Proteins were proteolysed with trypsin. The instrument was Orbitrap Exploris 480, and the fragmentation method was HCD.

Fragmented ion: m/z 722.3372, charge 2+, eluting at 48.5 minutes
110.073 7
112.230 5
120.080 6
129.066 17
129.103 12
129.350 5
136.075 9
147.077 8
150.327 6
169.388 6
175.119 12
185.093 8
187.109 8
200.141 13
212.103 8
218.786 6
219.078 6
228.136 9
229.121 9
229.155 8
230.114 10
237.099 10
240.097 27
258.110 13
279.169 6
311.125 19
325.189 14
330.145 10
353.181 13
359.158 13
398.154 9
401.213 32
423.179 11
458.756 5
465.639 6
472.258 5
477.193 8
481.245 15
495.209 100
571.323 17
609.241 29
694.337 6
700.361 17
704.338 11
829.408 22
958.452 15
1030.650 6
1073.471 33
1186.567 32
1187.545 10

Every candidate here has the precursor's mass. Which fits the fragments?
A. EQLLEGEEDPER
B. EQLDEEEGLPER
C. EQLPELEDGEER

(B)
The b and y ions that match come to 5 for A, 9 for B and 4 for C.

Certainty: 99%
Fragment annotation: 175.119 [y1] | 230.114 [a2] | 240.097 [b2-18] | 258.110 [b2] | 353.181 [b3-18] | 401.213 [y3] | 571.323 [y5] | 700.361 [y6] | 829.408 [y7] | 958.452 [y8] | 1073.471 [y9] | 1186.567 [y10]